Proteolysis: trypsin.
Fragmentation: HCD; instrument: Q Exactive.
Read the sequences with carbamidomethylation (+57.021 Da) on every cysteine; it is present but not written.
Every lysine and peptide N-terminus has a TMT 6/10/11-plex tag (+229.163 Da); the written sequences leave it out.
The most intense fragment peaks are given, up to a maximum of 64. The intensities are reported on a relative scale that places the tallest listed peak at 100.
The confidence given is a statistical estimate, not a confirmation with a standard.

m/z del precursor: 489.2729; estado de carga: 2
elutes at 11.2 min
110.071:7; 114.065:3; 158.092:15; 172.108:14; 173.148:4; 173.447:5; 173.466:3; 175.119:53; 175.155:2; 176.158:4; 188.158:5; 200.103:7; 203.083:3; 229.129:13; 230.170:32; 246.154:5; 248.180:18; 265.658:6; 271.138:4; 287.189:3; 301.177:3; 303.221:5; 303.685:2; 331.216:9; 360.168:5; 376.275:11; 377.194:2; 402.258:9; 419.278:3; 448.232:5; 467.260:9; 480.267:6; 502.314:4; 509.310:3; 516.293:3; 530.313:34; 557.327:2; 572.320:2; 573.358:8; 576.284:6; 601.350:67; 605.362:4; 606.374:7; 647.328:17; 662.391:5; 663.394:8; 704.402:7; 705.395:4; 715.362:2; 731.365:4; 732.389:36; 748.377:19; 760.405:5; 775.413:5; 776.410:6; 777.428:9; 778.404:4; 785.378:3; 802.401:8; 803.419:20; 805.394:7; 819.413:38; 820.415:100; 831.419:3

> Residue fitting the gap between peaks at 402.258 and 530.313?
The spacing of 128.055 matches glutamine (Q), whose residue mass is 128.059.

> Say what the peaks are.
175.12 = y1 +R; 246.15 = y2 +A; 377.19 = y3 +M; 448.23 = y4 +A; 576.28 = y5 +Q; 647.33 = y6 +A; 331.22 = b1 +T; 402.26 = b2 +A; 530.31 = b3 +Q; 601.35 = b4 +A; 732.39 = b5 +M; 803.42 = b6 +A; 158.09 = y1-NH3; 229.13 = y2-NH3; 360.17 = y3-NH3; 715.36 = b5-NH3; 303.22 = a1; 502.31 = a3; 480.27 = precursor-H2O++; 172.11 = int AQ-CO; 200.10 = int AQ; 203.08 = int AM; 271.14 = int AQA; 230.17 = intact tag

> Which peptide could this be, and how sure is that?
TAQAMAR
Confidence: 0.99
Other contenders: none

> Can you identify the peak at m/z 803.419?
m/z 803.419 = b6; the first 6 residues (TAQAMA), charge 1+.

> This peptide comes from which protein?
Similarity to unknown protein (Q9LU52), residues 278 to 284; it is shared, with other genes numbering 1.

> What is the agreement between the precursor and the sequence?
Since the calculated m/z is 489.2736, the error works out to -1.5 ppm.

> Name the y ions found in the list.
y1, y2, y3, y4, y5 and y6.